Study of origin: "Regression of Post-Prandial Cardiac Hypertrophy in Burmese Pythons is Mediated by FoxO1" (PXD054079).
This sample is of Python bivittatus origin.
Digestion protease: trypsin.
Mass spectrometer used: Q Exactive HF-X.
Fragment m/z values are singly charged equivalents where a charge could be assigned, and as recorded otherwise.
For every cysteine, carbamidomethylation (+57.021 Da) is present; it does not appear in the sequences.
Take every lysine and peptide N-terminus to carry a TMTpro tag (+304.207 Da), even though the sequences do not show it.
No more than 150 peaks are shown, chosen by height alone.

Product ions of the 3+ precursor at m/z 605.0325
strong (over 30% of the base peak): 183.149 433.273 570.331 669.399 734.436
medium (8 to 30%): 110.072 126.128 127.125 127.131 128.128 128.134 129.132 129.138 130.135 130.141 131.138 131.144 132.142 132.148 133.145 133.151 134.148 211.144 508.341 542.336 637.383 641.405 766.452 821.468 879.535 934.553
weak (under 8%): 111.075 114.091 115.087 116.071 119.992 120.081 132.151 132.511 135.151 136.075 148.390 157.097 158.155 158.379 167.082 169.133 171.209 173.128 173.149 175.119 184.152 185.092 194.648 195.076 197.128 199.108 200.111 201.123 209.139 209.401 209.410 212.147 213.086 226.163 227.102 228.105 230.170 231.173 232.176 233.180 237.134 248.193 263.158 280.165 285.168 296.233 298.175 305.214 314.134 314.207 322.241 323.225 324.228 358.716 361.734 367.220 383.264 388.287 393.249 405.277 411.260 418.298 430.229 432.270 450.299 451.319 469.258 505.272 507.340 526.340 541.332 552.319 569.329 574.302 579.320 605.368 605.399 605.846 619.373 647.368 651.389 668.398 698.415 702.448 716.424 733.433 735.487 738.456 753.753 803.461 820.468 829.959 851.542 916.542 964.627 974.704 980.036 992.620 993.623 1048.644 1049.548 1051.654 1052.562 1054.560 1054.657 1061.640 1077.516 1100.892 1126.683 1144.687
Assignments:
- y1 +K, 451.32
- y1^2, 226.16
- y2 +G, 508.34
- y3 +E, 637.38
- y4 +P, 734.44
- y5 +S, 821.47
- y6 +L, 934.55
- y8 +PI, 1144.69
- b1 +Q, 433.27
- b2 +H, 570.33
- b3 +V, 669.40
- b4 +P, 766.45
- b5 +I, 879.54
- b6 +L, 992.62
- y3-H2O, 619.37
- y4-H2O, 716.42
- y4-H2O^2, 358.72
- y5-H2O, 803.46
- y6-H2O, 916.54
- y8-H2O, 1126.68
- b2-H2O, 552.32
- b3-H2O, 651.39
- b7-H2O, 1061.64
- a1, 405.28
- a2, 542.34
- a3, 641.41
- a4, 738.46
- a5, 851.54
- a6, 964.63
- internal SP-CO, 157.10
- internal SP-H2O, 167.08
- internal VP-CO, 169.13
- internal LS-CO, 173.13
- internal PI-CO, 183.15
- internal SP, 185.09
- internal VP, 197.13
- internal PE-CO, 199.11
- internal LS, 201.12
- internal HV-CO, 209.14
- internal PI, 211.14
- internal PE, 227.10
- internal HV, 237.13
- internal LSP-H2O, 280.17
- internal LSP, 298.18
- internal SPE, 314.13
- internal ILS, 314.21
- internal PIL, 324.23
- internal PILS, 411.26
- imm H, 110.07
- whole tag, 305.21
- reporter, 126.13
- reporter, 127.13
- reporter, 127.13
- reporter, 128.13
- reporter, 128.13
- reporter, 129.13
- reporter, 129.14
- reporter, 130.14
- reporter, 130.14
- reporter, 131.14
- reporter, 131.14
- reporter, 132.14
- reporter, 132.15
- reporter, 132.15
- reporter, 133.15
- reporter, 133.15
- reporter, 134.15
- reporter, 135.15
- imm H isotope, 111.08
- internal PI-CO isotope, 184.15
- internal PE-CO isotope, 200.11
- internal PI isotope, 212.15
- internal PE isotope, 228.11
- b6 isotope, 993.62
Assignment: QHVPILSPEGK, probability 99%
Mods: only the fixed ones
Molecular formula: C70[13C]14H139N17[15N]4O22
Error: +0.1 ppm
Intensity explained: 92%
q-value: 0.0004
Protein: Aminomethyltransferase (AMT, A0A9F2KW34)
Residues: 334-344
Species: Python bivittatus
Measured neutral mass: 1812.076 Da
Order not shown by the fragments: none